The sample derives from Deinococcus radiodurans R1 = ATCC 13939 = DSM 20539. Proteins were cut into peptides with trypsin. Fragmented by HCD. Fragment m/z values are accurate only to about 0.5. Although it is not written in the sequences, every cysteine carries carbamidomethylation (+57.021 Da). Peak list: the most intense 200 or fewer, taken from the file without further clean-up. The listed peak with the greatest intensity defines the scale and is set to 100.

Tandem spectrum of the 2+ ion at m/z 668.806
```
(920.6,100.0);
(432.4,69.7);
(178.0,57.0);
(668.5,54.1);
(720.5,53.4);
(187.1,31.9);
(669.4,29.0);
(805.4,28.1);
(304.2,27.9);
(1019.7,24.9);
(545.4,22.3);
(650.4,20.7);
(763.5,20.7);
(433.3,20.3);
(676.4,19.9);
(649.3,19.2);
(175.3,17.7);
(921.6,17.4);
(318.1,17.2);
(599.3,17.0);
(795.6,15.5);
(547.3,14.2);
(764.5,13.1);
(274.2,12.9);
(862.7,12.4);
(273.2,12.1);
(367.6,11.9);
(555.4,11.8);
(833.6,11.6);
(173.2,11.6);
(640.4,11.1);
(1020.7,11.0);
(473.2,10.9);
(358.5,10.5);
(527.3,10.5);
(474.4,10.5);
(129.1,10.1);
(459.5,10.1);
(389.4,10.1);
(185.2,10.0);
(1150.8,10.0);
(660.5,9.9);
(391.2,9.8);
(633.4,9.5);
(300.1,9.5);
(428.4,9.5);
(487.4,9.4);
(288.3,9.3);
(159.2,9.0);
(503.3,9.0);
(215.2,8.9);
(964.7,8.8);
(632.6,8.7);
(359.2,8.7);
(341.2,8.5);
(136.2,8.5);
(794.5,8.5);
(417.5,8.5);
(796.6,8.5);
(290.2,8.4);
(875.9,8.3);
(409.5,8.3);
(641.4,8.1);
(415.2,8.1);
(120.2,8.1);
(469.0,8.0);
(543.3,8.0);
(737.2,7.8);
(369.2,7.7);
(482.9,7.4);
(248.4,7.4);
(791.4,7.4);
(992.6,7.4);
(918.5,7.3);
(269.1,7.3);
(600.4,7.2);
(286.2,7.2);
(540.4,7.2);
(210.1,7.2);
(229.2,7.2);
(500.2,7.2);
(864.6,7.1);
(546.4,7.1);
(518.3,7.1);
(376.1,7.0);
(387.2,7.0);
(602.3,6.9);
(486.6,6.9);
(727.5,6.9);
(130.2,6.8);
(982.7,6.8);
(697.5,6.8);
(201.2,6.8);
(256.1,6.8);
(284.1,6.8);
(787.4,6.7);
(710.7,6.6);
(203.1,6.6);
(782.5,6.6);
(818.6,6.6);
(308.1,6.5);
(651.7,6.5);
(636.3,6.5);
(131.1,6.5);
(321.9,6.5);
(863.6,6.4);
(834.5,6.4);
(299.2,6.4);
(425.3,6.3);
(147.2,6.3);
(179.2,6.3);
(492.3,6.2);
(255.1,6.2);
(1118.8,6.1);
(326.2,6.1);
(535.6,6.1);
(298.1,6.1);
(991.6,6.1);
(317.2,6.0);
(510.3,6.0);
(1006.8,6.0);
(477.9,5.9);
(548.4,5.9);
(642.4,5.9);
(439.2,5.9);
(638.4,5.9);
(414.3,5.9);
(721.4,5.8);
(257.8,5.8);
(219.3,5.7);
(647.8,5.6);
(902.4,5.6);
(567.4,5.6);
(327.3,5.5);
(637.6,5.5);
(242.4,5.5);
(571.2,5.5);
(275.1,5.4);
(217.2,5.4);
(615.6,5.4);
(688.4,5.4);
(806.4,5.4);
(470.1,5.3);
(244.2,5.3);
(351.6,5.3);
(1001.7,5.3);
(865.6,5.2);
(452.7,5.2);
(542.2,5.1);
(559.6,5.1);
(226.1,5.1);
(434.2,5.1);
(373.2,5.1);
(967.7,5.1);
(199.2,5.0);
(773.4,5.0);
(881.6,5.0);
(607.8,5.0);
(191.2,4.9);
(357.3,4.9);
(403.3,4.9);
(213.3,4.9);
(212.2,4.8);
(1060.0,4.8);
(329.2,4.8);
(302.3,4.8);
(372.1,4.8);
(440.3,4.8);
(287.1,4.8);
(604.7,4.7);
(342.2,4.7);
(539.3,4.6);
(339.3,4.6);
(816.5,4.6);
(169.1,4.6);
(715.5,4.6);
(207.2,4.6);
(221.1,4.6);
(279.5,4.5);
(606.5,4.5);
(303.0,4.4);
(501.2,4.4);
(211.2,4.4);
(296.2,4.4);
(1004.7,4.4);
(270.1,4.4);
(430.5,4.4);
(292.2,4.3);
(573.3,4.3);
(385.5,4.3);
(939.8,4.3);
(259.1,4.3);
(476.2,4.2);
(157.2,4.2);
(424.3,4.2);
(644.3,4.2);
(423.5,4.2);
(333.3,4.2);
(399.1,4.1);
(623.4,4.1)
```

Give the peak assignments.
159.2 [a2] | 169.1 [b2-H2O] | 175.3 [y1] | 187.1 [b2] | 290.2 [a3] | 300.1 [b3-H2O] | 304.2 [y2] | 318.1 [b3] | 389.4 [a4] | 417.5 [y7++ or b4] | 599.3 [b6-H2O] | 600.4 [b6-H2O 13C] | 640.4 [y11++] | 649.3 [y5] | 688.4 [b7] | 720.5 [y6] | 721.4 [y6 13C] | 833.6 [y7] | 834.5 [y7 13C] | 918.5 [b9] | 920.6 [y8] | 921.6 [y8 13C] | 1019.7 [y9] | 1020.7 [y9 13C] | 1150.8 [y10]

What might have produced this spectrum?
GEMVSLATEDER (very high)

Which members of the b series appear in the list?
b2, b3, b7 and b9.

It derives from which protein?
Gliding motility protein (DR_0853, Q9RW16), residues 42 to 53.

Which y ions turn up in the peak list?
y1, y2, y5, y6, y7, y8, y9, y10 and y11.

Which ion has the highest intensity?
At m/z 920.6 the ion is y8, which denotes the last 8 residues (SLATEDER), charge 1+.